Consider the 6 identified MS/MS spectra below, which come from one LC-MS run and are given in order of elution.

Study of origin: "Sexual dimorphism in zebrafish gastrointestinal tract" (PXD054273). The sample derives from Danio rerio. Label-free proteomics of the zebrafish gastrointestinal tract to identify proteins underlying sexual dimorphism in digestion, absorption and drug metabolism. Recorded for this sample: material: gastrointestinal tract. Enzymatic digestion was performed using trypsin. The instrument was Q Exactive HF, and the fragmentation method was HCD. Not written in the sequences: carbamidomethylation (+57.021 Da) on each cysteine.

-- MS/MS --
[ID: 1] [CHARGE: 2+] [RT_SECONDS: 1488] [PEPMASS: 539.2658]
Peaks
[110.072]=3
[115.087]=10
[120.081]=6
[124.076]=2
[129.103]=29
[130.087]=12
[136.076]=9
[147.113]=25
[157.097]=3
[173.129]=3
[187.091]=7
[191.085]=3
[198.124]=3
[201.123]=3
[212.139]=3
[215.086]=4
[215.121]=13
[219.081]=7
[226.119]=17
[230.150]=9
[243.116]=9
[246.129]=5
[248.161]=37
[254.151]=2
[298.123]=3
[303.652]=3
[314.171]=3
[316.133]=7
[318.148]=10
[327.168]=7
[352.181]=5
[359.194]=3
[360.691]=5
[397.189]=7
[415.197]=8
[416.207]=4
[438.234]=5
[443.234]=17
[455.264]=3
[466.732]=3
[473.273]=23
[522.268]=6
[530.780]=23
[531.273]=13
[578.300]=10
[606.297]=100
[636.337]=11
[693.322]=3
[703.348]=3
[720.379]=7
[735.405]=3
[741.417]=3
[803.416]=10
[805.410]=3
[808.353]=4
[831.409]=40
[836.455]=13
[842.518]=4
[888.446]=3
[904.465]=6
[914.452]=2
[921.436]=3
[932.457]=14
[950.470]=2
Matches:
1. GVLDSEMAQK [98%]
Share of listed intensity explained: 29%
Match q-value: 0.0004
Peak identities: 129.103 [a2], 130.087 [y1-NH3], 147.113 [y1], 157.097 [b2], 303.652 [y5(2+)], 606.297 [y5], 693.322 [y6], 808.353 [y7], 921.436 [y8]

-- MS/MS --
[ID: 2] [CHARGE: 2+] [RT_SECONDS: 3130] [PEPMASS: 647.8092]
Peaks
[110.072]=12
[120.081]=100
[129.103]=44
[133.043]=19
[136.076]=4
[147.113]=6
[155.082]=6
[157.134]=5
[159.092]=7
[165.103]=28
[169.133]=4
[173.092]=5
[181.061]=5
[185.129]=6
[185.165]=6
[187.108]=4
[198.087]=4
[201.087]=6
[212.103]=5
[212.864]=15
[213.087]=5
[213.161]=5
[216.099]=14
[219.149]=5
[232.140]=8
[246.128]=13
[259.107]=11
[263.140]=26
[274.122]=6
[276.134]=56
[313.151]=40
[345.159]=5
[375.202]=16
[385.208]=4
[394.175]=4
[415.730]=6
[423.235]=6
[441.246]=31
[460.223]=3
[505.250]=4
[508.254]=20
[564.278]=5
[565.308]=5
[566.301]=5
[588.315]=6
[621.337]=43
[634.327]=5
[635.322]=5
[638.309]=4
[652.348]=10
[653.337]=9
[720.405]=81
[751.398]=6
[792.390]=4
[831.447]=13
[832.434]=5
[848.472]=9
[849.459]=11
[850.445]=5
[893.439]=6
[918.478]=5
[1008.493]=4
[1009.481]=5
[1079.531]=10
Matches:
1. SQWTDLGLSCK [90%]
Share of listed intensity explained: 15%
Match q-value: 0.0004
Peak identities: 129.103 [y1-H2O], 133.043 [imm. C(cam)], 147.113 [y1], 159.092 [imm. W], 198.087 [b2-H2O], 216.099 [b2], 394.175 [y3], 564.278 [y5], 792.390 [y7], 893.439 [y8], 1079.531 [y9]

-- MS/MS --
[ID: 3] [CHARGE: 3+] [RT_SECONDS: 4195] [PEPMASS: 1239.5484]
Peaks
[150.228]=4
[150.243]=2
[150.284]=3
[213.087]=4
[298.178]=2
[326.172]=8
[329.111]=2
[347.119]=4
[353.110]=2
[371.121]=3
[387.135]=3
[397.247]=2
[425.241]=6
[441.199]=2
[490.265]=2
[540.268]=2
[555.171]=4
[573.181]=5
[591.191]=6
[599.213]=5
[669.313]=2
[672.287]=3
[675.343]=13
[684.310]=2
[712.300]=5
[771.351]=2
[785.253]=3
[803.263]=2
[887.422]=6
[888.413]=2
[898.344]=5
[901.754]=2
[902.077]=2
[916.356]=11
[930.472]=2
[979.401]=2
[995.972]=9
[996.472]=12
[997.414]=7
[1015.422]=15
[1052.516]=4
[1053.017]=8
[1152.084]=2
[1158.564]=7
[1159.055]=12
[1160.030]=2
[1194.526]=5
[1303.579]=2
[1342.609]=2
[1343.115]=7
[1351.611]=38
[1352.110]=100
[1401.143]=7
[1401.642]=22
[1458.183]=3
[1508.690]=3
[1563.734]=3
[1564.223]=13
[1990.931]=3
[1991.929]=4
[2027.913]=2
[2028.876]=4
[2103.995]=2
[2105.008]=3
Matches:
1. EDSGSDPDIVPECPDIPLTDRVDCFPDGGASQQK [90%]
Share of listed intensity explained: 80%
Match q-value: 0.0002
Peak identities: 326.172 [internal PDI], 347.119 [internal DSGS], 371.121 [b4-H2O], 387.135 [internal PEC], 425.241 [internal PDIV], 441.199 [internal DPDI], 490.265 [y4], 573.181 [b6-H2O], 591.191 [b6], 599.213 [internal PECPD], 675.343 [y7], 712.300 [internal PECPDI], 785.253 [b8-H2O], 803.263 [b8], 887.422 [y9], 898.344 [b9-H2O], 916.356 [b9], 995.972 [y18(2+)], 996.472 [y18(2+) M+1], 997.414 [b10-H2O], 1015.422 [b10], 1052.516 [y19(2+)], 1053.017 [y19(2+) M+1], 1158.564 [y21(2+)], 1194.526 [y11], 1342.609 [y24-H2O(2+)], 1343.115 [y24-NH3(2+)], 1351.611 [y24(2+)], 1352.110 [y24(2+) M+1], 1401.143 [y25(2+)], 1401.642 [y25(2+) M+1], 1563.734 [y28(2+)], 1990.931 [y18], 1991.929 [y18 M+1], 2103.995 [y19], 2105.008 [y19 M+1]

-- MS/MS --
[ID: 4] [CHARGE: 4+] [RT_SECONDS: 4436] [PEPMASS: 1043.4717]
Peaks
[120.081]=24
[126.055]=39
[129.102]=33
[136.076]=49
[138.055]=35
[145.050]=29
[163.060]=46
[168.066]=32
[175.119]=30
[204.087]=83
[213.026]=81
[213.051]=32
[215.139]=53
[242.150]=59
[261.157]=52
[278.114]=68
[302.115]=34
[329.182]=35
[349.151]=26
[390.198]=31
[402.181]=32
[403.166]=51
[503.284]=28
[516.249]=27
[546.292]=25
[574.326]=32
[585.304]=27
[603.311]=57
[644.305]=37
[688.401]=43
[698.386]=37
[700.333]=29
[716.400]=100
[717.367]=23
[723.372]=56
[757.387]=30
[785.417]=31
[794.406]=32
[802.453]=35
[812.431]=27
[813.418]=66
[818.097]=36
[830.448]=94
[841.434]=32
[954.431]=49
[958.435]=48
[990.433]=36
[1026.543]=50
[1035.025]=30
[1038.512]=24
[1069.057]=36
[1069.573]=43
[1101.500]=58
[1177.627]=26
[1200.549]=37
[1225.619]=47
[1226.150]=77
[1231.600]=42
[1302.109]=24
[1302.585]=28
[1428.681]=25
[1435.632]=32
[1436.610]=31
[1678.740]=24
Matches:
1. LQCLEIPILSDRDCNNSYPGM(ox)ITDTM(ox)FCAGYLEGGK [90%]
Share of listed intensity explained: 31%
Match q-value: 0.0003
Peak identities: 120.081 [imm. F], 129.102 [y1-H2O], 136.076 [imm. Y], 242.150 [b2], 261.157 [y3], 302.115 [internal PGM(ox)], 390.198 [y4], 402.181 [b3], 403.166 [internal CLE], 503.284 [y5], 516.249 [internal CLEI], 644.305 [b5], 723.372 [y7], 757.387 [b6], 794.406 [y8], 954.431 [y9], 958.435 [y18-CH4SO(2+)], 990.433 [y18(2+)], 1101.500 [y10], 1436.610 [y25-NH3(2+)], 1678.740 [y15]

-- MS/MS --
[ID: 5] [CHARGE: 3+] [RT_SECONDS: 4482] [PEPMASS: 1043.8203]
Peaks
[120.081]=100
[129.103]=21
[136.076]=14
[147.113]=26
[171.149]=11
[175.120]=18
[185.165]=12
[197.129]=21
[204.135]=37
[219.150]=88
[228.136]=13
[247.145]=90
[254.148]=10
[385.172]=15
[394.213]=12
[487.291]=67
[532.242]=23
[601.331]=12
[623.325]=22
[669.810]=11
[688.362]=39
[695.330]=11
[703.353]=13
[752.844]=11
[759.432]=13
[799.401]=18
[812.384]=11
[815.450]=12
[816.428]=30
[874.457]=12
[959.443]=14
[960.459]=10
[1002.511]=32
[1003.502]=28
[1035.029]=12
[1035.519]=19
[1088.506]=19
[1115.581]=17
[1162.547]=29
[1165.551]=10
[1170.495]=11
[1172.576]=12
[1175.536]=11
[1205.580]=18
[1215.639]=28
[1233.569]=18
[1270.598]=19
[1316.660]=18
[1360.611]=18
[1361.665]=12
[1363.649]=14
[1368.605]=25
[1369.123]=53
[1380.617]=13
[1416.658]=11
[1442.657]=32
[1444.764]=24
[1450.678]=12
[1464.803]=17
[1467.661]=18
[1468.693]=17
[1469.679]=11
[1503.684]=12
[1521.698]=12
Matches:
1. FVFPDSYVHLGGDEVSFACWQSNPSVGK [99%]
Share of listed intensity explained: 52%
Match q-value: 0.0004
Peak identities: 120.081 [imm. F], 129.103 [y1-H2O], 136.076 [imm. Y], 147.113 [y1], 204.135 [y2], 219.150 [a2], 228.136 [internal LGG], 247.145 [b2], 394.213 [b3], 487.291 [y5], 601.331 [y6], 688.362 [y7], 799.401 [y8-NH3], 816.428 [y8], 1002.511 [y9], 1162.547 [y10], 1205.580 [b10], 1233.569 [y11], 1368.605 [y25(2+)], 1380.617 [y12], 1416.658 [b13-H2O], 1467.661 [y13]

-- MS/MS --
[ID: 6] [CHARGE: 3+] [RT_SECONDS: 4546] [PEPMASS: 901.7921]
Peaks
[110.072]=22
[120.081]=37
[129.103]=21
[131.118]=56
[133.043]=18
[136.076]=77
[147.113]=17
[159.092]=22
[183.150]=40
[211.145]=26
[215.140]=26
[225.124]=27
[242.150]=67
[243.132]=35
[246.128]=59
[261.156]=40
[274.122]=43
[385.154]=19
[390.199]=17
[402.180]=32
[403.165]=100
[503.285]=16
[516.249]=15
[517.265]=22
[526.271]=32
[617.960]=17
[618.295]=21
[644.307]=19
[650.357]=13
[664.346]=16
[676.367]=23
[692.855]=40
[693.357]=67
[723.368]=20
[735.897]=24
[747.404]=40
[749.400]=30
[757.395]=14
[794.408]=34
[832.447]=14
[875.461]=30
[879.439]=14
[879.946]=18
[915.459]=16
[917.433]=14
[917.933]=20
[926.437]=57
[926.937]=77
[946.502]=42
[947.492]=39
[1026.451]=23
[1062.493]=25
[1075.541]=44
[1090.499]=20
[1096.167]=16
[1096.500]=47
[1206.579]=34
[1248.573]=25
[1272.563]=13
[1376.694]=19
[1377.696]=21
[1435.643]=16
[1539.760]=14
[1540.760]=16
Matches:
1. ISVHYNIHSLYGLMEAQATESALR [90%]
Share of listed intensity explained: 34%
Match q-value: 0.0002
Peak identities: 110.072 [imm. H], 136.076 [imm. Y], 517.265 [b9-H2O(2+)], 526.271 [b9(2+)], 664.346 [b11(2+)], 676.367 [y6], 692.855 [b12(2+)], 693.357 [b12(2+) M+1], 747.404 [y7], 749.400 [b13(2+)], 875.461 [y8], 879.439 [b15(2+)], 879.946 [b15(2+) M+1], 946.502 [y9], 947.492 [b8-NH3], 1075.541 [y10], 1206.579 [y11], 1376.694 [y13], 1377.696 [y13 M+1], 1539.760 [y14], 1540.760 [y14 M+1]